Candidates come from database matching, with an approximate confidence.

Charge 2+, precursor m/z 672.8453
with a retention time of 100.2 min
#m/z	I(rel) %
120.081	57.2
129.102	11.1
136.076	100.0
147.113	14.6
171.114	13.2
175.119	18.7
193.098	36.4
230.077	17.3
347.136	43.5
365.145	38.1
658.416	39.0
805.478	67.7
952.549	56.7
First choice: GDGYFFGIELVK 0.90
PTMs: none; Theoretical neutral mass: 1343.6762 Da; Error: -0.1 ppm; Share of listed intensity explained: 73%
Assignments: y1 (147.11); y6 (658.42); y7 (805.48); y8 (952.55); b3 (230.08); y1-H2O (129.10); internal-GI (171.11); Imm-F (120.08); Imm-Y (136.08)

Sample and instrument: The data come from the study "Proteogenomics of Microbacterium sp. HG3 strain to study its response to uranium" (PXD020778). The sample is from Microbacterium sp. Experimental condition: strain: HG3. The digesting enzyme was trypsin. Mass spectrometer used: Q Exactive HF.